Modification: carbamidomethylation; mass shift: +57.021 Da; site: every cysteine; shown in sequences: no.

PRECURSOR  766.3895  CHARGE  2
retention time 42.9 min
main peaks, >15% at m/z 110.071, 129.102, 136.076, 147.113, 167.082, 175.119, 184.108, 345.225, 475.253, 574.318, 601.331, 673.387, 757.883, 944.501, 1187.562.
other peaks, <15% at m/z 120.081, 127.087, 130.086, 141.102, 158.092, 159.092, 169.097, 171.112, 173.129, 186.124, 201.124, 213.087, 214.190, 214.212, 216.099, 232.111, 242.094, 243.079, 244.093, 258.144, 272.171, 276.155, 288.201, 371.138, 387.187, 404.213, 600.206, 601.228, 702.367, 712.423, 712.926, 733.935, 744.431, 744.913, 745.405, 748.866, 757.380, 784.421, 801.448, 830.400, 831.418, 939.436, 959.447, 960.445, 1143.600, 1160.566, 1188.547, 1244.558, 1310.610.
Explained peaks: {"y1 +R": 175.119, "y2 +L": 288.201, "y3 +G": 345.225, "y6 +EVE": 702.367, "y7 +E": 831.418, "y8 +L": 944.501, "y10^2 +TR": 601.331, "b2 +SQ": 216.099, "b7": 830.400, "b8 +E": 959.447, "b10 +VE": 1187.562, "b11 +G": 1244.558, "y1-17": 158.092, "p-18^2": 757.380, "p-17^2": 757.883}
Sequence: SQDTRLEEVEGLR (very high)
Modified residues: none
Molecular formula: C62H106N20O25
Calculated mass: 1530.7638 Da
Error: +0.4 ppm
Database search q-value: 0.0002
Protein match: Rho GTPase activating protein (DPMN_032732, A0A9D4RJ70)
Protein positions: 303-315
Species: Dreissena polymorpha

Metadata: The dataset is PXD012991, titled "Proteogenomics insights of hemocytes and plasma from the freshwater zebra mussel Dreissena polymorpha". Source species: Dreissena polymorpha. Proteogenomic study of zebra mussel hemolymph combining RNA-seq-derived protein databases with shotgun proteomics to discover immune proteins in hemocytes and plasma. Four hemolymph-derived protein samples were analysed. Protein cleavage by trypsin. The instrument was Q Exactive.